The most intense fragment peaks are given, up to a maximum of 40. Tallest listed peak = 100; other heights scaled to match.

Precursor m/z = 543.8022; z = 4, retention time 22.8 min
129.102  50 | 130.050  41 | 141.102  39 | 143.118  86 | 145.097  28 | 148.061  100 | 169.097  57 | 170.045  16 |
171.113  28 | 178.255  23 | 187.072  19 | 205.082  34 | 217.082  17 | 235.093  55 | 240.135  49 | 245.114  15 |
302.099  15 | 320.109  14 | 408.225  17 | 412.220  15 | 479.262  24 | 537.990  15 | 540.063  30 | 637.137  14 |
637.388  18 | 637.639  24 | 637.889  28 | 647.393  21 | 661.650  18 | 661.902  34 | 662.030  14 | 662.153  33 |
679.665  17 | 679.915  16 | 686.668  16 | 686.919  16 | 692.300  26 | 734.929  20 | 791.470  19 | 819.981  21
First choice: AVGNIKVTKSPQKSTVLTN[Deamidated]GE (confidence 85%)
PTMs: deamidation on N19; Formula: C93H162N26O33; Theoretical neutral mass: 2171.1798 Da; Precursor mass error: -0.0 ppm; Bonds covered: 5 of 20; Source protein: ATP-dependent RNA helicase DDX18 (DDX18, Q9NVP1); Species: Homo sapiens; Residues whose order the peaks leave open: A1-V2, G3-V16, L17-T18
Ion assignments:
y1	148.061
y2	205.082
y3	320.109
b2	171.113
b16^2	819.981
y1-H2O	130.050
y2-H2O	187.072
y3-H2O	302.099
a2	143.118

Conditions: The material is from Homo sapiens. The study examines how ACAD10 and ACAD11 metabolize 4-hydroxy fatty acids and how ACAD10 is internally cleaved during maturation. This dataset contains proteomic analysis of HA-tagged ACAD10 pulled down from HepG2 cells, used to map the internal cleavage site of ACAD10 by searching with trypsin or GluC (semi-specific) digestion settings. Experimental condition: material: cell lysate affinity pull-down; extract: anti-HA pull-down. Digested with Glu-C. Spectra were recorded on Orbitrap Fusion Lumos using HCD fragmentation.